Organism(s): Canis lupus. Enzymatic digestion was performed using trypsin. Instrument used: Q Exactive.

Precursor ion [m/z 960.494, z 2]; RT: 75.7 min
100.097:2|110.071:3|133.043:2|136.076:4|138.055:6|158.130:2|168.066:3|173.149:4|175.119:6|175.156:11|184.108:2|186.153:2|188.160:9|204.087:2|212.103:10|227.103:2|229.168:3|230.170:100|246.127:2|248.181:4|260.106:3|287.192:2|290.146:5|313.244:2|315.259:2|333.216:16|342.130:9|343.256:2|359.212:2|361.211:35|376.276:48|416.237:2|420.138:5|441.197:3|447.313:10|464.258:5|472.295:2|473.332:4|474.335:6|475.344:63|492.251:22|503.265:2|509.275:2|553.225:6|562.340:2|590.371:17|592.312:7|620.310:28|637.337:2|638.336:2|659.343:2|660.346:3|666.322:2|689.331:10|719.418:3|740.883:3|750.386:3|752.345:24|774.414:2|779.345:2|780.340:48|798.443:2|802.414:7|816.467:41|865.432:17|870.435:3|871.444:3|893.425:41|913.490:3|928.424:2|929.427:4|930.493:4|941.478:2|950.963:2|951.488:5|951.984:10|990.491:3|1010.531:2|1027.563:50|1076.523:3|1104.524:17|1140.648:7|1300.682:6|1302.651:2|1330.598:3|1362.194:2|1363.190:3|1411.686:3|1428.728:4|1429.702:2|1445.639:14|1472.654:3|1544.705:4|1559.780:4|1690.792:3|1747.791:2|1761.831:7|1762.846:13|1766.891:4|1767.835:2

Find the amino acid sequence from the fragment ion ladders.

The precursor at m/z 960.494, charge 2+, has a neutral mass of 1918.973 Da.

y series, read from the C-terminus, starting from water plus a proton (19.018):
y1 376.276: +357.258 = K(+229.16)
y2 475.344: +99.068 = V
y3 590.371: +115.027 = D
y4 719.418: +129.047 = E
y5 816.467: +97.049 = P
y7 1027.563: +211.096 = tentatively N + P, order unknown
y8 1140.648: +113.085 = L/I
y9 1300.682: +160.034 = C(+57.02)
y10 1428.728: +128.046 = Q
y11 1559.780: +131.052 = M
Between the last y ion and the whole peptide (MH+): 360.20 = M with the terminal +229.16

b-ion ladder, read starting at the N-terminus, from a single proton (1.007):
b1 361.211: +360.204 = M with the terminal +229.16
b2 492.251: +131.040 = M
b3 620.310: +128.059 = Q
b4 780.340: +160.030 = C(+57.02)
b5 893.425: +113.085 = L/I
b7 1104.524: +211.099 = tentatively N + P, order unknown
b? 1445.639: +341.115 = an unresolved gap
b? 1544.705: +99.066 = V
MH+ less water exceeds the last b ion by 357.27, corresponding to K(+229.16)

Together the steps give [TMT6plex]-MMQC[Carbamidomethyl]L[gap 211.099]PEDVK[TMT6plex], with each open stretch written as its mass. L = Leu or Ile.

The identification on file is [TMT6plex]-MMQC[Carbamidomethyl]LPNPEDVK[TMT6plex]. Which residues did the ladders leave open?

PN weighs 211.096, for the gap of 211.099.
Calculated mass 1918.972 Da; observed 1918.973 Da.

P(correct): 99%
Marked peaks: {"y1": 376.28, "y2": 475.34, "y3": 590.37, "y4": 719.42, "y5": 816.47, "y7": 1027.56, "y8": 1140.65, "y9": 1300.68, "y10": 1428.73, "y11": 1559.78, "b1": 361.21, "b2": 492.25, "b3": 620.31, "b4": 780.34, "b5": 893.43, "b7": 1104.52, "b10": 1445.64, "b11": 1544.71, "y6-NH3": 913.49, "y7-NH3": 1010.53, "a1": 333.22, "a2": 464.26, "a3": 592.31, "a4": 752.35, "a5": 865.43, "a7": 1076.52, "p-H2O²⁺": 951.49, "p-NH3²⁺": 951.98, "internal PN-CO": 184.11, "internal PN": 212.10, "internal PE": 227.10, "internal MQ": 260.11, "internal PED": 342.13, "internal MQC[Carbamidomethyl]": 420.14, "internal PEDV": 441.20, "internal PNPED": 553.23, "immonium C(cam)": 133.04, "intact tag": 230.17}